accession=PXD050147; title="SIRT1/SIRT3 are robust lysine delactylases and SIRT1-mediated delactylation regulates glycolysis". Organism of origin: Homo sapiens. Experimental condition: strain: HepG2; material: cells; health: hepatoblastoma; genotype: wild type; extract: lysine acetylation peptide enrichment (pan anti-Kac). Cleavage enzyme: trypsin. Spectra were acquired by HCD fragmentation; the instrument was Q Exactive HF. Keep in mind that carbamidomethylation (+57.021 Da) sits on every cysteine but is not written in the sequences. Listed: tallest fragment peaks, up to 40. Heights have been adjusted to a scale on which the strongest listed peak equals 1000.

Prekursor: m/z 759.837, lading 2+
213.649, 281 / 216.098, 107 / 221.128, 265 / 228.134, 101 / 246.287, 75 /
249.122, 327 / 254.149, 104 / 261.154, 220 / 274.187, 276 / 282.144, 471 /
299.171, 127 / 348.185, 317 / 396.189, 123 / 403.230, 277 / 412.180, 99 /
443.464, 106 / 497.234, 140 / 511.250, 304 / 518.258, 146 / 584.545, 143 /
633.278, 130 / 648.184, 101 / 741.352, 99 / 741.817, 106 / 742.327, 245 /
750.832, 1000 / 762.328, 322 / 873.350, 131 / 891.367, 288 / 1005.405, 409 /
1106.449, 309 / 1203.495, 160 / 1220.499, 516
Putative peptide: QK[+42.0106]NTNEEDDEVR 0.99
Modified residues: acetylation on K2; Molecular formula: C59H95N19O28; Calculated monoisotopic mass: 1517.6594 Da; Observed mass: 1517.659 Da; Residues the ladder does not order: Q1-K2, V11-R12
Labelled peaks: 750.832 -> precursor-H2O++, 1220.499 -> y10, 282.144 -> b2-NH3, 1005.405 -> y8, 762.328 -> y6, 1106.449 -> y9, 891.367 -> y7, 403.230 -> y3, 274.187 -> y2, 1203.495 -> y10-NH3, 518.258 -> y4, 497.234 -> b4-NH3, 873.350 -> y7-H2O, 633.278 -> y5, 299.171 -> b2, 396.189 -> b3-NH3, 216.098 -> internal NT